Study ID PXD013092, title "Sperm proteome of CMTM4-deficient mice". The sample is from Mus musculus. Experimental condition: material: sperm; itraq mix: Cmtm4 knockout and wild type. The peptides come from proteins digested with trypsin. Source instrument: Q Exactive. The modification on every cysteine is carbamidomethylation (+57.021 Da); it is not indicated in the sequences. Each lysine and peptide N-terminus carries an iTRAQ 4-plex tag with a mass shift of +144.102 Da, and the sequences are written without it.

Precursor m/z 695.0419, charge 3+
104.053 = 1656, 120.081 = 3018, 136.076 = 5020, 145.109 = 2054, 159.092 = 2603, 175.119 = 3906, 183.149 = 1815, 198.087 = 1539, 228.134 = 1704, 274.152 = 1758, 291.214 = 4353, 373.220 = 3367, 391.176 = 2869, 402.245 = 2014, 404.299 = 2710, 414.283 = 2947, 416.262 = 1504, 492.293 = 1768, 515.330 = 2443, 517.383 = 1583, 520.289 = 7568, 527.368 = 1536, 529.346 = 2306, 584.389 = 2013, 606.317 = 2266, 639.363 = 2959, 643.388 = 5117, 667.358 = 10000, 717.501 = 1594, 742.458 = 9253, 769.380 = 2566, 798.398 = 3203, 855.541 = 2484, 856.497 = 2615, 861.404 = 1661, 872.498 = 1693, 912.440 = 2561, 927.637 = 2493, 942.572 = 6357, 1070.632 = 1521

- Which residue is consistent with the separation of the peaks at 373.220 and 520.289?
  The gap comes to 147.069. The residue that fits is phenylalanine (F), residue mass 147.068.

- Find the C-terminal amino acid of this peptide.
  R, arginine.

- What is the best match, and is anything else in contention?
  EVFFMNTQSIVQLVQR
Probability correct: 99%
Other contenders: none

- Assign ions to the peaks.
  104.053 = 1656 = Imm-M, 120.081 = 3018 = Imm-F, 136.076 = 5020 = none, 145.109 = 2054 = whole tag, 159.092 = 2603 = none, 175.119 = 3906 = y1, 183.149 = 1815 = none, 198.087 = 1539 = none, 228.134 = 1704 = internal-VQ, 274.152 = 1758 = b1, 291.214 = 4353 = none, 373.220 = 3367 = b2, 391.176 = 2869 = none, 402.245 = 2014 = y3, 404.299 = 2710 = none, 414.283 = 2947 = none, 416.262 = 1504 = none, 492.293 = 1768 = a3, 515.330 = 2443 = y4, 517.383 = 1583 = none, 520.289 = 7568 = b3, 527.368 = 1536 = none, 529.346 = 2306 = none, 584.389 = 2013 = none, 606.317 = 2266 = none, 639.363 = 2959 = a4, 643.388 = 5117 = y5, 667.358 = 10000 = b4, 717.501 = 1594 = none, 742.458 = 9253 = y6, 769.380 = 2566 = none, 798.398 = 3203 = b5, 855.541 = 2484 = y7, 856.497 = 2615 = none, 861.404 = 1661 = none, 872.498 = 1693 = none, 912.440 = 2561 = b6, 927.637 = 2493 = none, 942.572 = 6357 = y8, 1070.632 = 1521 = y9